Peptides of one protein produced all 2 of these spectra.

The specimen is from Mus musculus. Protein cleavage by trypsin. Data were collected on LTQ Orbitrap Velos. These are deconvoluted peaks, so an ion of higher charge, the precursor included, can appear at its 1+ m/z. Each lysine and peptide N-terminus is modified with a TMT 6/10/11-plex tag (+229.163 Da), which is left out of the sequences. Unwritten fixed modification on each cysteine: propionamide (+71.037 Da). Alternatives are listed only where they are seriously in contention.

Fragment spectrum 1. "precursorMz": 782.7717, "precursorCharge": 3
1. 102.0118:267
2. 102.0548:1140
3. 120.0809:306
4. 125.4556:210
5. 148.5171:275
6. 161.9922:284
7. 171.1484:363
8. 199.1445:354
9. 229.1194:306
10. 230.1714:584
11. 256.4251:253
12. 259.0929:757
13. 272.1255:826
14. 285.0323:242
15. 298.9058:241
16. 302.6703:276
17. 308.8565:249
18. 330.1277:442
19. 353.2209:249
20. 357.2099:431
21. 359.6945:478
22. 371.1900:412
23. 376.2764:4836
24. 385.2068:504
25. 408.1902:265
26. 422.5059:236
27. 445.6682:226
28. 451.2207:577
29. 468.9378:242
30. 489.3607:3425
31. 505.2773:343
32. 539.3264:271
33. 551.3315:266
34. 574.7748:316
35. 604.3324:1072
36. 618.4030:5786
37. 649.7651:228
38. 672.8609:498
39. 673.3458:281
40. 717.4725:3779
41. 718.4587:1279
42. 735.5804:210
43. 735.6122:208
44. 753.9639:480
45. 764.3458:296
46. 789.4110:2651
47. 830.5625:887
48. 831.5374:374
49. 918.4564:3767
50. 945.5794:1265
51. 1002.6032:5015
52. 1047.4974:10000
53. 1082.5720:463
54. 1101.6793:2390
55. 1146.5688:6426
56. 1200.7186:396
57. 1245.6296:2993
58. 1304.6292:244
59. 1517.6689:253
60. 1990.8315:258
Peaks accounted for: 1047.4974 b7, 1146.5688 b8, 618.4030 y3, 1002.6032 y7, 376.2764 y1, 717.4725 y4, 918.4564 b6, 489.3607 y2, 1245.6296 b9, 789.4110 b5, 1101.6793 y8, 945.5794 y6, 102.0548 imm(E), 604.3324 b3, 830.5625 y5, 272.1255 int VGD, 259.0929 int EE, 230.1714 whole tag, 385.2068 int VGDL, 1082.5720 b8-CH4SO, 330.1277 int AEE, 371.1900 int VVGD, 171.1484 int VV-CO, 199.1445 int VV, 229.1194 int EV
Possible identities: {"M(ox)QVNAEEVVVGDLVEIK": "99%"}

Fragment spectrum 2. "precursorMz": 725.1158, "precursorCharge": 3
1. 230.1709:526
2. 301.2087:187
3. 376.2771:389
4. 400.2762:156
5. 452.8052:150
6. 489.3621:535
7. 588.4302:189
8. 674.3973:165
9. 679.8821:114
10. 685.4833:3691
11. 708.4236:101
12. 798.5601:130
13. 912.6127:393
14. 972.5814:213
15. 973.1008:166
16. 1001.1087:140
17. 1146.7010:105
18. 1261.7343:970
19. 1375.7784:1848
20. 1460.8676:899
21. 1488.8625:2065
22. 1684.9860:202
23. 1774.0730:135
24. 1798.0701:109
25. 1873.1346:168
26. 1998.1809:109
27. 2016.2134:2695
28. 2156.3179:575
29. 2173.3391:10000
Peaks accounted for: 2173.3391 precursor, 685.4833 y4, 1488.8625 b10, 1375.7784 b9, 1261.7343 b8, 1460.8676 a10, 489.3621 y2, 230.1709 whole tag, 912.6127 y6, 376.2771 y1, 1684.9860 b12, 588.4302 y3, 301.2087 b1, 1873.1346 y13, 400.2762 b2, 452.8052 b4^2+, 1774.0730 y12, 798.5601 y5, 679.8821 b9-NH3^2+, 1798.0701 b13, 1146.7010 b7
Possible identities: {"AVFKGGQDNIPVLK": "99%"}

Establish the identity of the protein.
Sodium/potassium-transporting ATPase subunit alpha-3 (Atp1a3, Q6PIC6).

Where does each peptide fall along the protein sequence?
MQVNAEEVVVGDLVEIK (168-184), AVFKGGQDNIPVLK (421-434).

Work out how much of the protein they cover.
The sequence coverage is 31 of 1013 residues, equal to 3%.